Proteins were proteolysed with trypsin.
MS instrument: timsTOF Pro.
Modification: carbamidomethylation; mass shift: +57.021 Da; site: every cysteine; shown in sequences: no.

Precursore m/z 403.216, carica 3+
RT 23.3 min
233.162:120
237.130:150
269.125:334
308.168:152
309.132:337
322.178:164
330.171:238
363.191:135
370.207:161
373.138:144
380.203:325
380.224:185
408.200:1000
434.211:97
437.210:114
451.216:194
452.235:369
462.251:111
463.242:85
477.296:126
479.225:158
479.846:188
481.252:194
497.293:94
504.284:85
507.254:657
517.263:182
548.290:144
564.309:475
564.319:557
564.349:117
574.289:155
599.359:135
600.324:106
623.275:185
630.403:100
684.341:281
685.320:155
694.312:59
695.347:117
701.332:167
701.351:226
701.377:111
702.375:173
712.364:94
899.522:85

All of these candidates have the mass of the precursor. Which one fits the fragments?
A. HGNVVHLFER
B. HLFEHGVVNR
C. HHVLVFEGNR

A
Series b and y, matched ions: 6 for A, 1 for B and 1 for C.

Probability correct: 98%
Matched peaks:
- b3, 309.132
- b7-H2O^2+, 370.207
- a4, 380.203
- b4, 408.200
- y3-NH3, 434.211
- VHLF internal, 497.293
- b9^2+, 517.263
- y4, 564.309
- y5-NH3, 684.341
- y5, 701.377
- y7, 899.522